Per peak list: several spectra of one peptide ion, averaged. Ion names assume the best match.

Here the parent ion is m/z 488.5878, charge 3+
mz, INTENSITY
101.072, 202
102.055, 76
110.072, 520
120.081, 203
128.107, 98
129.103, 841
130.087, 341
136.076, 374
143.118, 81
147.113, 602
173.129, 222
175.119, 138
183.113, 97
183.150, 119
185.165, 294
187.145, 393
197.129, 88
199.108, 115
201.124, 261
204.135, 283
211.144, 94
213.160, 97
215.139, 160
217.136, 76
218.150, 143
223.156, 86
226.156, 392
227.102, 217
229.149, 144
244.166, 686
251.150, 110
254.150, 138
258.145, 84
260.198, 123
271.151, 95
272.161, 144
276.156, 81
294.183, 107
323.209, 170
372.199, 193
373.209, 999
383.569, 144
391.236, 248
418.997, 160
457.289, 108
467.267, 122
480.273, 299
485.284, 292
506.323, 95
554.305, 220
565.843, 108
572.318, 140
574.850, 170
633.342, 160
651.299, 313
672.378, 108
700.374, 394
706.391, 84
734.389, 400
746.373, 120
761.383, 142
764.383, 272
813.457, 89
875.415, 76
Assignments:
- 147.113: y1 +K
- 276.156: y2 +E
- 373.209: y3 +P
- 651.299: y5 +YD
- 764.383: y6 +L
- 271.151: b2 +NR
- 372.199: b3 +T
- 485.284: b4 +I
- 572.318: b5 +S
- 700.374: b6 +Q
- 813.457: b7 +L
- 129.103: y1-H2O
- 130.087: y1-NH3
- 258.145: y2-H2O
- 746.373: y6-H2O
- 875.415: y7-NH3
- 554.305: b5-H2O
- 457.289: a4
- 672.378: a6
- 101.072: immonium Q
- 102.055: immonium E
Sequence: NRTISQLYDPEK
Chance of being right: 99%
Calculated mass: 1462.7416 Da; Matched intensity: 40%; From protein: Methionine--tRNA ligase (metG, P00959); Protein positions: 122-133; Order not shown by the fragments: N1-R2, Y8-D9

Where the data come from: This one is from Escherichia coli. Fragmentation method: HCD.